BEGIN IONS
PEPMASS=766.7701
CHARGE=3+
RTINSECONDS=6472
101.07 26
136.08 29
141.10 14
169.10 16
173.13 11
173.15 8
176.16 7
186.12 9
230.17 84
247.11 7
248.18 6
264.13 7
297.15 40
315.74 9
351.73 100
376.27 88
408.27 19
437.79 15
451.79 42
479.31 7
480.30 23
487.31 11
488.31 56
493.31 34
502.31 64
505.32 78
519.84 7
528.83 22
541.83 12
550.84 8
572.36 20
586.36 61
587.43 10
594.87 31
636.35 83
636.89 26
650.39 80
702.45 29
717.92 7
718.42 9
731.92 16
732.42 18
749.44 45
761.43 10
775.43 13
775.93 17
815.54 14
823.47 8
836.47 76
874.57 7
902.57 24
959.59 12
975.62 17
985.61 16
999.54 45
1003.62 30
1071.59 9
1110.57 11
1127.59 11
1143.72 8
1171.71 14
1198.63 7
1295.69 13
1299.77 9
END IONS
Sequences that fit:
1. (tmt)-K(tmt)DLSTPAQYSLMEK(tmt) (prob. 99%)
Mods: a TMT 6/10/11-plex tag on the N-terminus, a TMT 6/10/11-plex tag on K1 and a TMT 6/10/11-plex tag on K14 | Formula: C94[13C]12H175N20[15N]3O30S | Precursor error: -1.1 ppm | Matched intensity: 81% | Stretches of unproven order: none
Labelled peaks:
imm. Q	101.07
imm. Y	136.08
int(PA-CO)	141.10
int(PA)	169.10
intact tag	230.17
int(PAQ)	297.15
b2++	351.73
y1	376.27
b3++	408.27
b4++	451.79
y2-H2O	487.31
b5-H2O++	493.31
b5++	502.31
y2	505.32
b6-H2O++	541.83
b6++	550.84
b7++	586.36
b1	587.43
y3	636.35
b8++	650.39
b2	702.45
b9++	731.92
y4-NH3	732.42
y4	749.44
b10++	775.43
b10++ isotope	775.93
b3	815.54
b11-NH3++	823.47
y5	836.47
a4	874.57
b4	902.57
a5	975.62
b5-H2O	985.61
y6	999.54
b5	1003.62
y7-NH3	1110.57
y7	1127.59
a7	1143.72
b7	1171.71
y8	1198.63
y9	1295.69
b8	1299.77

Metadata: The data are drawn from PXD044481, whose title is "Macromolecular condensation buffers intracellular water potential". The sample was taken from Mus musculus. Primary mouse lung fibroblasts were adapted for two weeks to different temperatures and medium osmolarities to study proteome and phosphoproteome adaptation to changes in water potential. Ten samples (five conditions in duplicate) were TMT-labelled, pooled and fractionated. The sample: material: primary lung fibroblasts; tmt channels: control, hypoosmotic, hyperosmotic, low temperature, high temperature (duplicates) mixed in one run. Enzymatic digestion was performed using trypsin. Instrument: Q Exactive, HCD.